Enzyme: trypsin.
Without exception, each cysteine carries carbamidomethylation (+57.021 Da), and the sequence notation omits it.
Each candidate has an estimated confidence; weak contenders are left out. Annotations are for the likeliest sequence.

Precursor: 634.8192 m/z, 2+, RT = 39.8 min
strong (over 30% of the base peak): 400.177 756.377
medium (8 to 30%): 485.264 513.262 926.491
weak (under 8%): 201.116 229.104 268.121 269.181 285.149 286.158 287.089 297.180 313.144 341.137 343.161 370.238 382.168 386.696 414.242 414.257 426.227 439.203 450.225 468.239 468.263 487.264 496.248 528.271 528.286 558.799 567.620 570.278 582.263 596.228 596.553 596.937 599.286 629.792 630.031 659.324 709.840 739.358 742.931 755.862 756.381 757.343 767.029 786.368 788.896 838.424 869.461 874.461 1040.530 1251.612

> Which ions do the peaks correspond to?
y4 (414.242), y5 +N (528.286), y6 +M (659.324), y7 +P (756.381), y8 +L (869.461), y9 +G (926.491), y10 +N (1040.530), b3 +DIN (343.161), b4 +G (400.177), b5 +L (513.262), y7-NH3 (739.358), b4-H2O (382.168), b5-NH3 (496.248), internal PMNPAA (582.263)

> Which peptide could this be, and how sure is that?
1) DINGLPMNPAAR, 0.99

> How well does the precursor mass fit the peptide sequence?
Expected m/z 634.8244; deviation -8.2 ppm.